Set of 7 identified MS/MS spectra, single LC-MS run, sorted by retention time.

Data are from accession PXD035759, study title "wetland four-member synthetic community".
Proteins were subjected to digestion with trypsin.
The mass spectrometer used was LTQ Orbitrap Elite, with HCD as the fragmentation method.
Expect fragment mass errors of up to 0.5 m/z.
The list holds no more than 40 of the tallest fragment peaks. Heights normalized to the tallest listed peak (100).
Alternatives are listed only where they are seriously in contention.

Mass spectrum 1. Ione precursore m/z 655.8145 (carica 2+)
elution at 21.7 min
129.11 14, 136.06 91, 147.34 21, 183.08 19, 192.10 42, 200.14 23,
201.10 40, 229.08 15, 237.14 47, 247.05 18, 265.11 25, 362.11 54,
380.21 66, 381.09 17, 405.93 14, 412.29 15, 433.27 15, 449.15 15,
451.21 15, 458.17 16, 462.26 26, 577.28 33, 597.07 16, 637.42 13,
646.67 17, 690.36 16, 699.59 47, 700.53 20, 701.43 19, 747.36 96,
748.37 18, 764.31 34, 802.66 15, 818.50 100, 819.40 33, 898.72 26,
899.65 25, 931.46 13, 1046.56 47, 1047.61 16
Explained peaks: 147.34 -> y1 +K, 462.26 -> y4 +NNS, 577.28 -> y5 +D, 690.36 -> y6 +L, 747.36 -> y7 +G, 818.50 -> y8 +A, 931.46 -> y9 +I, 1046.56 -> y10 +D, 265.11 -> b2 +YT, 380.21 -> b3 +D, 129.11 -> y1-H2O, 247.05 -> b2-H2O, 362.11 -> b3-H2O, 237.14 -> a2, 646.67 -> precursor-H2O++, 381.09 -> b3 isotope, 748.37 -> y7 isotope, 819.40 -> y8 isotope, 1047.61 -> y10 isotope
Best candidate: YTDIAGLDNNSK
Conf.: firm
Theoretical neutral mass: 1309.6150 Da
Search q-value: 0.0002

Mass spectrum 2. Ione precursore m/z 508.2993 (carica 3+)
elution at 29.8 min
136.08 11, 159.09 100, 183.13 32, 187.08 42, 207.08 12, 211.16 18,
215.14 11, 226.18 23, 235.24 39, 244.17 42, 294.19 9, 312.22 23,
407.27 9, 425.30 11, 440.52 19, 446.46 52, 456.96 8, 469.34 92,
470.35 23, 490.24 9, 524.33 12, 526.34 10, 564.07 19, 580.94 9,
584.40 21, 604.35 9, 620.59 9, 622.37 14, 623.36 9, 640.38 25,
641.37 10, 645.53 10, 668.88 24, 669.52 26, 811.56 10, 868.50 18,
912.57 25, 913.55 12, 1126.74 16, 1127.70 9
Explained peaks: 244.17 -> y2 +PK, 469.34 -> y4 +PK, 235.24 -> y4++, 584.40 -> y5 +D, 811.56 -> y7 +NI, 912.57 -> y8 +T, 456.96 -> y8++, 1126.74 -> y10 +TI, 564.07 -> y10++, 620.59 -> y11++ +L, 668.88 -> y12++ +P, 446.46 -> y12+++, 187.08 -> b2 +SV, 640.38 -> b12++, 226.18 -> y2-H2O, 159.09 -> a2, 913.55 -> y8 isotope, 1127.70 -> y10 isotope
Best candidate: SVPLTITNIDPKPK
Conf.: firm
Theoretical neutral mass: 1521.8766 Da
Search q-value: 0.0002

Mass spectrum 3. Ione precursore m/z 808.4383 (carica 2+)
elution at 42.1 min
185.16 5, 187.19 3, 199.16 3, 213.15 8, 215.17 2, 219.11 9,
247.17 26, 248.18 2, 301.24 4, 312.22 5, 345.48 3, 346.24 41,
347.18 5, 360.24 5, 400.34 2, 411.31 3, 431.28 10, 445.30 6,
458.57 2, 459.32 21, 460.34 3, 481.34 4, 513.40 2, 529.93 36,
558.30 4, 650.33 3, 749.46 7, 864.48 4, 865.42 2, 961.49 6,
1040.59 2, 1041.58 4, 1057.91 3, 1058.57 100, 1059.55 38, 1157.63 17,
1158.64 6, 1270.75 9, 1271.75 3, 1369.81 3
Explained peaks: 650.33 -> y6, 749.46 -> y7 +V, 864.48 -> y8 +D, 961.49 -> y9 +P, 481.34 -> y9++, 1058.57 -> y10 +P, 529.93 -> y10++, 1157.63 -> y11 +V, 1270.75 -> y12 +I, 1369.81 -> y13 +V, 247.17 -> b2 +FV, 346.24 -> b3 +V, 459.32 -> b4 +I, 558.30 -> b5 +V, 445.30 -> y4-NH3, 1040.59 -> y10-H2O, 1041.58 -> y10-NH3, 219.11 -> a2, 431.28 -> a4, 460.34 -> b4 isotope, 865.42 -> y8 isotope, 1059.55 -> y10 isotope, 1158.64 -> y11 isotope, 1271.75 -> y12 isotope
Best candidate: FVVIVPPDVTSASER
Conf.: firm
Theoretical neutral mass: 1614.8617 Da
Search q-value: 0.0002

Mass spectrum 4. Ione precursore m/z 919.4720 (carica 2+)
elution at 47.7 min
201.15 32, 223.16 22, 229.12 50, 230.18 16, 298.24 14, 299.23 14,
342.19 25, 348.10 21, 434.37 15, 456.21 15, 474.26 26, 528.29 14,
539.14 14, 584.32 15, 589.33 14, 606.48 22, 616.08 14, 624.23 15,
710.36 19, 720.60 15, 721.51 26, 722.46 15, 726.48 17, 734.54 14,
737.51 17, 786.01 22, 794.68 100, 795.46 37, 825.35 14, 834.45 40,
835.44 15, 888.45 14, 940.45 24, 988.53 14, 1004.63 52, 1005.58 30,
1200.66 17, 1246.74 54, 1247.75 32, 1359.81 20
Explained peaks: 434.37 -> y4, 606.48 -> y6 +TA, 721.51 -> y7 +D, 474.26 -> y9++ +IL, 1004.63 -> y10 +G, 1246.74 -> y12 +NQ, 624.23 -> y12++, 1359.81 -> y13 +I, 794.68 -> y15++ +PM, 348.10 -> b3 +SYP, 589.33 -> y6-NH3, 223.16 -> a2, 834.45 -> y8 or b7, 722.46 -> y7 isotope, 1005.58 -> y10 isotope, 1247.75 -> y12 isotope
Best candidate: SYPMINQGILDTASSIK
Conf.: firm
Theoretical neutral mass: 1836.9292 Da
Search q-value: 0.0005

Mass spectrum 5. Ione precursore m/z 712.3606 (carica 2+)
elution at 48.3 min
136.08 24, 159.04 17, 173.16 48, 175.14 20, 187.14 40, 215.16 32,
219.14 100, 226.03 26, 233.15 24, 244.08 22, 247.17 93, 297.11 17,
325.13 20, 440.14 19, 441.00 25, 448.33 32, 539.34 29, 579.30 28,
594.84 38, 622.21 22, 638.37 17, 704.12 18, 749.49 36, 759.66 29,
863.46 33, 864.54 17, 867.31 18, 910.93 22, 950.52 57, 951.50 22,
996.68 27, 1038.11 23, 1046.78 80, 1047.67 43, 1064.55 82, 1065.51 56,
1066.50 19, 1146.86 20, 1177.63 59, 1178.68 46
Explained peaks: 175.14 -> y1 +R, 448.33 -> y3 +SW, 579.30 -> y4 +M, 749.49 -> y6 +GL, 863.46 -> y7 +N, 950.52 -> y8 +S, 1064.55 -> y9 +N, 1177.63 -> y10 +L, 247.17 -> b2 +VF, 219.14 -> a2, 159.04 -> imm(W), 864.54 -> y7 isotope, 951.50 -> y8 isotope, 1065.51 -> y9 isotope, 1178.68 -> y10 isotope
Best candidate: VFLNSNGLMSWR
Conf.: firm
Theoretical neutral mass: 1422.7078 Da
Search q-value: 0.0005

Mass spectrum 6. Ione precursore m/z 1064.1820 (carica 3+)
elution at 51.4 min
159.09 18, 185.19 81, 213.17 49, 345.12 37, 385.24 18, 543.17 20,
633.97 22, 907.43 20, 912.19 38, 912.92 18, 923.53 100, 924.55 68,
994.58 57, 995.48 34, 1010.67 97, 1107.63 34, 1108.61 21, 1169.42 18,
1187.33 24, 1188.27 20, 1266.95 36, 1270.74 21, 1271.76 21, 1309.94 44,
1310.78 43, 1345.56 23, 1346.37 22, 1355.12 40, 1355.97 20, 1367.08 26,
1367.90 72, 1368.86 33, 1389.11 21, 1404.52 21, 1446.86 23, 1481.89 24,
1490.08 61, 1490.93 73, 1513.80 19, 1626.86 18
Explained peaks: 923.53 -> y8, 994.58 -> y9 +A, 1107.63 -> y10 +L, 1270.74 -> y11 +Y, 1513.80 -> y13 +DQ, 1626.86 -> y14 +L, 543.17 -> y14+++, 907.43 -> y15++ +W, 1187.33 -> y20++, 1309.94 -> y23++ +SSA, 1345.56 -> y24++ +A, 1490.08 -> y27++ +SDS, 213.17 -> b2 +IV, 185.19 -> a2, 1389.11 -> y25++ or b26-H2O++, 159.09 -> imm(W), 924.55 -> y8 isotope, 995.48 -> y9 isotope, 1108.61 -> y10 isotope, 1271.76 -> y11 isotope
Best candidate: IVSDSASSATSMQLWLDQYLAPNDAELHK
Conf.: good
Theoretical neutral mass: 3189.5288 Da
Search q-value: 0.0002

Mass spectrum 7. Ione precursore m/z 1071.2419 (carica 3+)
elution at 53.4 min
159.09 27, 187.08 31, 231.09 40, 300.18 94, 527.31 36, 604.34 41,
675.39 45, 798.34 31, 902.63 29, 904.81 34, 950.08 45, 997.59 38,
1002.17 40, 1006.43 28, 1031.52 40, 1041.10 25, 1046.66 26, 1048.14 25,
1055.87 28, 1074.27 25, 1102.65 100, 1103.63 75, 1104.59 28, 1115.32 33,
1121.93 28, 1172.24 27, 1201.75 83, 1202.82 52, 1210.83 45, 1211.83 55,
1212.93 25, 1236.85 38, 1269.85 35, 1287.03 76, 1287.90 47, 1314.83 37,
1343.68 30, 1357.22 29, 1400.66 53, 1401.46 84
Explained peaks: 604.34 -> y5, 675.39 -> y6 +A, 902.63 -> y8 +NI, 1031.52 -> y9 +E, 1102.65 -> y10 +A, 1201.75 -> y11 +V, 1314.83 -> y12 +L, 1115.32 -> y20++, 1287.03 -> y23++ +TEI, 1343.68 -> y24++ +I, 1400.66 -> y25++ +N, 187.08 -> b2 +SV, 300.18 -> b3 +L, 527.31 -> b5 +IN, 1210.83 -> b11, 1006.43 -> b18++, 1055.87 -> b19++ +V, 1046.66 -> b19-H2O++, 159.09 -> a2, 1103.63 -> y10 isotope, 1202.82 -> y11 isotope
Best candidate: SVLINITEIKVPEM(+15.99)DAQLVAENIASQLEK
Conf.: firm
Theoretical neutral mass: 3210.7057 Da
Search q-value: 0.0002